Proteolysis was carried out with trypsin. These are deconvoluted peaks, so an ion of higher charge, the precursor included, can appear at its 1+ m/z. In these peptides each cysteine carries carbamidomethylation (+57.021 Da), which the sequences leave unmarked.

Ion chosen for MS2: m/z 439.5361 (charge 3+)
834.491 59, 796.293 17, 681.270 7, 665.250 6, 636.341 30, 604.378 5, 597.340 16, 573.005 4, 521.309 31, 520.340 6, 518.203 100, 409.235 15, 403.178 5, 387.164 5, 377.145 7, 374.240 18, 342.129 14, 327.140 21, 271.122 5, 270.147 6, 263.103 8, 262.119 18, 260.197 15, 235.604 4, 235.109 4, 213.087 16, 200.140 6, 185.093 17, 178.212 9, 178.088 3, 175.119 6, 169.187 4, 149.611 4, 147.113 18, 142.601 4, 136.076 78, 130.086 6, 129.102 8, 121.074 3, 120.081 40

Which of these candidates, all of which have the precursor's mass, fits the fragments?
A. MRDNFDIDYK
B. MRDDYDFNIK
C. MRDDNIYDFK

B

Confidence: 0.99
What each peak is:
* 120.081 = immonium F
* 129.102 = y1-H2O+
* 130.086 = y1-NH3+
* 136.076 = immonium Y
* 147.113 = y1+
* 235.109 = int DF-CO
* 260.197 = y2+
* 262.119 = int FN
* 263.103 = int DF
* 271.122 = b2-NH3+
* 374.240 = y3+
* 377.145 = int DFN
* 387.164 = int RDD
* 403.178 = b3+
* 518.203 = b4+
* 521.309 = y4+
* 636.341 = y5+
* 681.270 = b5+
* 796.293 = b6+